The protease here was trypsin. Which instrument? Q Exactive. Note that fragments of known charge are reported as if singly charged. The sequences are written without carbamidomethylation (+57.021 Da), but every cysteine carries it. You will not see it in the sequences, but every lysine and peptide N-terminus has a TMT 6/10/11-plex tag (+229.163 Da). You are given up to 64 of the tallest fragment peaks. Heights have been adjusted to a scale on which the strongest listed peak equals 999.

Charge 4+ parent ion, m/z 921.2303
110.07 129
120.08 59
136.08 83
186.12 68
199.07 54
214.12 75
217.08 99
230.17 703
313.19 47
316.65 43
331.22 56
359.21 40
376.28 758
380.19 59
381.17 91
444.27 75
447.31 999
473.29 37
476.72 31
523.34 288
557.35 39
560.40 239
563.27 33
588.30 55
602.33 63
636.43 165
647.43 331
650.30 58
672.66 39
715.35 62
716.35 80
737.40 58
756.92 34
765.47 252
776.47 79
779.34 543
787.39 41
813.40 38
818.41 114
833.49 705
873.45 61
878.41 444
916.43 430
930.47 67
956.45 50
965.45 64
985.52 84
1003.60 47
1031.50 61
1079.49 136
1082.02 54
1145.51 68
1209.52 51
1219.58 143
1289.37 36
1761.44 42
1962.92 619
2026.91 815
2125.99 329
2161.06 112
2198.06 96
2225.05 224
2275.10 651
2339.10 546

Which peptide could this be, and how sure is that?
EM(ox)GSEVSEDSEEKDVVNVLQAVGESLAK, probability 0.99

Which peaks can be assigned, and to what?
376.28 (y_1 +K), 447.31 (y_2 +A), 560.40 (y_3 +L), 647.43 (y_4 +S), 776.47 (y_5 +E), 833.49 (y_6 +G), 1003.60 (y_8 +AV), 359.21 (b_1 +E), 563.27 (b_3 +M(ox)G), 650.30 (b_4 +S), 779.34 (b_5 +E), 878.41 (b_6 +V), 965.45 (b_7 +S), 1209.52 (b_9 +ED), 956.45 (b_13²⁺), 2026.91 (b_14 +D), 2125.99 (b_15 +V), 2225.05 (b_16 +V), 2339.10 (b_17 +N), 1219.58 (b_18²⁺ +V), 715.35 (b_5-CH4SO), 1145.51 (b_9-CH4SO), 1962.92 (b_14-CH4SO), 2161.06 (b_16-CH4SO), 2275.10 (b_17-CH4SO), 331.22 (a_1), 186.12 (int(VN-CO)), 199.07 (int(SE-H2O)), 214.12 (int(VN)), 217.08 (int(SE)), 313.19 (int(VVN)), 473.29 (int(KD)), 602.33 (int(EKD)), 230.17 (intact tag)

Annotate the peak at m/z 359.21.
m/z 359.21 represents b_1, namely the first residue (E), charge 1+.

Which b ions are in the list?
b1, b3, b4, b5, b6, b7, b9, b13, b14, b15, b16, b17 and b18.